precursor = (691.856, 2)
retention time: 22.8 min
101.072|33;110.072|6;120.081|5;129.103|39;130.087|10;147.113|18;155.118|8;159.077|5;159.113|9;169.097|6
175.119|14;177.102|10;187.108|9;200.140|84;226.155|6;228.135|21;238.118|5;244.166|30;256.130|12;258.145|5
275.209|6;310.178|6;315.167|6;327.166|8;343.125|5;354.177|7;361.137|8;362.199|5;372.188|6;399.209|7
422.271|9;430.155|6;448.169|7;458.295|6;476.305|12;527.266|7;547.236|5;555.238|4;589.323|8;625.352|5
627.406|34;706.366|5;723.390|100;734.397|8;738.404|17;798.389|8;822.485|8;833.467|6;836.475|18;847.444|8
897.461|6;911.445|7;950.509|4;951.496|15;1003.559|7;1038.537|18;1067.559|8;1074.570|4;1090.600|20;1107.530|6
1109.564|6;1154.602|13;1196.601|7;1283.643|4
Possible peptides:
1) VSSASDIPVQSHR | 99%
Formula: C57H95N19O21; Calculated monoisotopic mass: 1381.6950 Da; Bond coverage: 10 of 12; Taxon: Homo sapiens; Neutral mass: 1381.697 Da; Order not fixed by the main ion series: P8-V9, S11-H12
Peak identities:
101.072,Q immonium
110.072,H immonium
159.113,a_2
169.097,b_2-H2O
175.119,y_1
187.108,b_2
256.130,b_3-H2O
315.167,internal-VQS
327.166,b_4-H2O
361.137,internal-SASD
362.199,y_6++
399.209,y_3
527.266,y_4
547.236,b_6
706.366,y_6-NH3
723.390,y_6
836.475,y_7
951.496,y_8
1038.537,y_9
1109.564,y_10
1196.601,y_11
1283.643,y_12

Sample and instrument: The sample originates from Homo sapiens. The peptide ions were fragmented by HCD.